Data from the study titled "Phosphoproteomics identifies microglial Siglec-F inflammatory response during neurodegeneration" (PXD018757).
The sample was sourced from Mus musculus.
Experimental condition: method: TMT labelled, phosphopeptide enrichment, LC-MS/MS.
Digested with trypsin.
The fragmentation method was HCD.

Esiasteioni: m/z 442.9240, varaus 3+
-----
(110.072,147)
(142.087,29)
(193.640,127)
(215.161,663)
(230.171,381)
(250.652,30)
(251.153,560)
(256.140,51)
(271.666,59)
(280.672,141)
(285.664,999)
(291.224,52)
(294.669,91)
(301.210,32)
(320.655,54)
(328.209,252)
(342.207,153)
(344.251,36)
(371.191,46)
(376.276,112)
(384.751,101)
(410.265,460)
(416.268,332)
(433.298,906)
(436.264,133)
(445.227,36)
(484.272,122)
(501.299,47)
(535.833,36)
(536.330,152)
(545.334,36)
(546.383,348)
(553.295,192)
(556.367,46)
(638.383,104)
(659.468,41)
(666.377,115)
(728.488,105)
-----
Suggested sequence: (tmt)-RDS(ph)IIGK(tmt)
Confidence: near certain, 99%
Mods: a TMT 6/10/11-plex tag on the N-terminus, phosphorylation on S3 and a TMT 6/10/11-plex tag on K7
Protein: Ras GTPase-activating protein 3 (Rasa3, Q60790)
Taxon: Mus musculus
Measured neutral mass: 1325.750 Da
Order taken from the database: none
Annotation: 193.640 b1++ | 230.171 tag ion | 251.153 b2++ | 285.664 b3-H3PO4++ | 342.207 b4-H3PO4++ | 376.276 y1 | 410.265 precursor-H3PO4+++ | 416.268 y2-NH3 | 433.298 y2 | 484.272 b2-NH3 | 501.299 b2 | 546.383 y3 | 659.468 y4 | 728.488 y5-H3PO4